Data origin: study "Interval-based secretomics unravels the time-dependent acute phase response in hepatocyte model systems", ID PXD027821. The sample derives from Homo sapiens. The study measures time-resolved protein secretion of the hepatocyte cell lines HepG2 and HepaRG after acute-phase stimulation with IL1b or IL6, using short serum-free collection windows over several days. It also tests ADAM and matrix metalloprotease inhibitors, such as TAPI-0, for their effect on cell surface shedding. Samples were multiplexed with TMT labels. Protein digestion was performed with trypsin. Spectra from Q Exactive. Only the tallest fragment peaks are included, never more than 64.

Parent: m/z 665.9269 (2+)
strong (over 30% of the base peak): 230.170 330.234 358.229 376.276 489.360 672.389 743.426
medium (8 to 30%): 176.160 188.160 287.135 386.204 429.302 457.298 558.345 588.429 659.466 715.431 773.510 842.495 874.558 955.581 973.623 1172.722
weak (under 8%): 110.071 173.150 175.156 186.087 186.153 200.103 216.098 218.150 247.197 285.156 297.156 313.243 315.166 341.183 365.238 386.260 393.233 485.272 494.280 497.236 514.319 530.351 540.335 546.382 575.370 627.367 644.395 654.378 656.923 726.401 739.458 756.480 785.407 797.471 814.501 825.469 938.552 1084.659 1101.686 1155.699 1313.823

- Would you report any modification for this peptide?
  Yes. Modification list: a TMT 6/10/11-plex tag on the N-terminus and a TMT 6/10/11-plex tag on K8.

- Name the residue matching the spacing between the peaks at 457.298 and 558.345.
  The gap is 101.047, which matches threonine (T), residue mass 101.048.

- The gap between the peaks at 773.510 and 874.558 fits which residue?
  The interval measures 101.048 and matches threonine (T), residue mass 101.048.

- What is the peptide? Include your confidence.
  - (+229.16)-QVTNAVLK(+229.16) (99%)

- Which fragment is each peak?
  376.276: y1, 489.360: y2, 588.429: y3, 659.466: y4, 330.234: y4++, 773.510: y5, 874.558: y6, 973.623: y7, 358.229: b1, 457.298: b2, 558.345: b3, 672.389: b4, 743.426: b5, 842.495: b6, 955.581: b7, 756.480: y5-NH3, 540.335: b3-H2O, 654.378: b4-H2O, 726.401: b5-NH3, 825.469: b6-NH3, 938.552: b7-NH3, 429.302: a2, 530.351: a3, 644.395: a4, 715.431: a5, 814.501: a6, 656.923: precursor-H2O++, 186.087: int. NA, 216.098: int. TN, 285.156: int. NAV, 287.135: int. TNA, 297.156: int. VTN-H2O, 315.166: int. VTN, 386.204: int. VTNA, 230.170: whole tag

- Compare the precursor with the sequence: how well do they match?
  Error +0.5 ppm vs. calculated m/z 665.9266.

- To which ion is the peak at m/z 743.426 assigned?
  Ion b5 is the peak at m/z 743.426: the first 5 residues (QVTNA), charge 1+.

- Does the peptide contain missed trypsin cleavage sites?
  There are none.

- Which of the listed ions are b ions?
  b1, b2, b3, b4, b5, b6 and b7.